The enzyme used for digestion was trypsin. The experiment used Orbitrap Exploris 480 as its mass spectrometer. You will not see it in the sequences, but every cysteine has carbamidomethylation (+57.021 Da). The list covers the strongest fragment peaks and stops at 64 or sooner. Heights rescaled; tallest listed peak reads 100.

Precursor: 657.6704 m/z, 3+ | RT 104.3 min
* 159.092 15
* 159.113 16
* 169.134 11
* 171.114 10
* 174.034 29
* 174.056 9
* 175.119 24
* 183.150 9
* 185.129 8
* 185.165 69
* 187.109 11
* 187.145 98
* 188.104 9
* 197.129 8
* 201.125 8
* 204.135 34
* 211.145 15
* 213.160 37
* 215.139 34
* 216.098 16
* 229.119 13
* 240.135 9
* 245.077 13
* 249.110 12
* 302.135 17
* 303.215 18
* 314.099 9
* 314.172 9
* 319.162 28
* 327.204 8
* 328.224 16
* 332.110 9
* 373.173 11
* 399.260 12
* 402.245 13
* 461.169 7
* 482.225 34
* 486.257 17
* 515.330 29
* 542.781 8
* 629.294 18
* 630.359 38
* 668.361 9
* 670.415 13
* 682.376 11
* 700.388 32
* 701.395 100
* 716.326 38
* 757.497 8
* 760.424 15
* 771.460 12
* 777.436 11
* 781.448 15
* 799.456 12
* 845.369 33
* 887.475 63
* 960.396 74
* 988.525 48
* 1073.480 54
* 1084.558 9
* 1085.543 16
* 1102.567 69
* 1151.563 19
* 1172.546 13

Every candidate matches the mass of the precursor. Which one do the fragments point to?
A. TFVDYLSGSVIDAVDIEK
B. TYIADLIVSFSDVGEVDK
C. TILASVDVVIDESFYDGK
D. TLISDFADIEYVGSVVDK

Candidate C: TILASVDVVIDESFYDGK. Number of matched b and y ions: 0 for A, 0 for B, 14 for C and 2 for D.

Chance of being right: 0.99
Fragment matches:
ion	m/z
y2-NH3	187.109
a2	187.145
b2-H2O	197.129
y2	204.135
b2	215.139
y3-NH3	302.135
internal DES-H2O	314.099
internal VDV	314.172
y3	319.162
b3	328.224
internal DES	332.110
internal ASVD	373.173
b4	399.260
y4	482.225
y5	629.294
b7-H2O	682.376
b7	700.388
y6	716.326
a8	771.460
b8-H2O	781.448
b8	799.456
y7	845.369
y8	960.396
y9	1073.480
y10	1172.546